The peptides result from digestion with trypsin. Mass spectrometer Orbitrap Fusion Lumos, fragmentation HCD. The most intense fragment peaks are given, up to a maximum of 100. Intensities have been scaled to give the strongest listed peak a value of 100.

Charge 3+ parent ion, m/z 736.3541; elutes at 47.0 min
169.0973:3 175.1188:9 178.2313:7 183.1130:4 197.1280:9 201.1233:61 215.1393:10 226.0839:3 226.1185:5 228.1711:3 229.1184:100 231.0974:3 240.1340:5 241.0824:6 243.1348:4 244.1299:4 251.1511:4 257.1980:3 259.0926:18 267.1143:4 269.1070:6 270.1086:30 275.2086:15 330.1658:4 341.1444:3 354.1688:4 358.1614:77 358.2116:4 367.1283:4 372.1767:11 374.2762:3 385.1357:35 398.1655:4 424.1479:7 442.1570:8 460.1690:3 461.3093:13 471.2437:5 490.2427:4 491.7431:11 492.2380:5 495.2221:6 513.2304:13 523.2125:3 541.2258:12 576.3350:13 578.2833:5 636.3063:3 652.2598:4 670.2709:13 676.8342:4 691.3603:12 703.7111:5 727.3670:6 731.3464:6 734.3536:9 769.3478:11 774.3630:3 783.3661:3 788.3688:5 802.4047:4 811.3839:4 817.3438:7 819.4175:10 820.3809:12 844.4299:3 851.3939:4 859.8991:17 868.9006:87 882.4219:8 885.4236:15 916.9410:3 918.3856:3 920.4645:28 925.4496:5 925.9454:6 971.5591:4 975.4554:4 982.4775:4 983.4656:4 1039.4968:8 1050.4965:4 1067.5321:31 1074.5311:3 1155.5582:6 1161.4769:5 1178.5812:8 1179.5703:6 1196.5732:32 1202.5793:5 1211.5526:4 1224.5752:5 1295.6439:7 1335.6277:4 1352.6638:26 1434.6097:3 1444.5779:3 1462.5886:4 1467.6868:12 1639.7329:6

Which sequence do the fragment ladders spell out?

Precursor m/z = 736.3541, charge = 3+, neutral mass = 2206.040 Da.

Beginning at water plus a proton (19.018), read the y ions from the C-terminus:
y2 275.2086: +256.1908 = perhaps K + K
y3 374.2762: +99.0676 = V
y4 461.3093: +87.0331 = S
y5 576.3350: +115.0257 = D
y6 691.3603: +115.0253 = D
y7 819.4175: +128.0572 = Q
y8 920.4645: +101.0470 = T
y9 1067.5321: +147.0676 = F
y10 1196.5732: +129.0411 = E
y11 1295.6439: +99.0707 = V
y12 1352.6638: +57.0199 = G
y13 1467.6868: +115.0230 = perhaps D
y15 1639.7329: +172.0461 = perhaps D + G (order unknown)
Whole peptide (MH+) minus the last y ion: 567.31 = an open gap

b ladder, starting at 1.007 for a proton, read from the N-terminus:
b2 229.1184: +228.1111 = perhaps D + L/I, or E + V, or M + P (order unknown)
b3 358.1614: +129.0430 = E
b4 471.2437: +113.0823 = L/I

Given the precursor mass, the b ion at 471.2437 and the y ion at 1639.7329 break bonds that are 97.08 apart: P

From these steps alone: {228.1111}ELP{172.0461}{115.0230}GVEFTQDDSV{256.1908}. I and L are not distinguished.

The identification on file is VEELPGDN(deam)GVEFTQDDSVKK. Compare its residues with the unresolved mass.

228.1111 Da is VE, whose residues add up to 228.111.
172.0461 Da is GD, whose residues add up to 172.048.
115.0230 Da is N(deam), whose residues add up to 115.027.
256.1908 Da is KK, whose residues add up to 256.190.
Its calculated mass is 2206.028 Da, and the precursor gives 2206.040.

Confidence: 99%
Ion assignments: 201.1233 a2, 215.1393 int EL-28, 228.1711 int VK, 229.1184 b2, 231.0974 int EE-28, 241.0824 int EE-18, 243.1348 int EL, 257.1980 y2-18, 259.0926 int EE, 270.1086 int PGD, 275.2086 y2, 330.1658 a3, 358.1614 b3, 372.1767 int EEL, 374.2762 y3, 385.1357 int PGDN(deam), 442.1570 int PGDN(deam)G, 460.1690 int TQDD, 461.3093 y4, 471.2437 b4, 541.2258 int PGDN(deam)GV, 576.3350 y5, 676.8342 y12^2+, 691.3603 y6, 734.3536 y13^2+, 802.4047 y7-17, 819.4175 y7, 820.3809 y15^2+, 859.8991 y16-18^2+, 868.9006 y16^2+, 916.9410 y17-17^2+, 920.4645 y8, 925.4496 y17^2+, 925.9454 y17^2+ iso1, 1050.4965 y9-17, 1067.5321 y9, 1178.5812 y10-18, 1179.5703 y10-17, 1196.5732 y10, 1295.6439 y11, 1335.6277 y12-17, 1352.6638 y12, 1467.6868 y13, 1639.7329 y15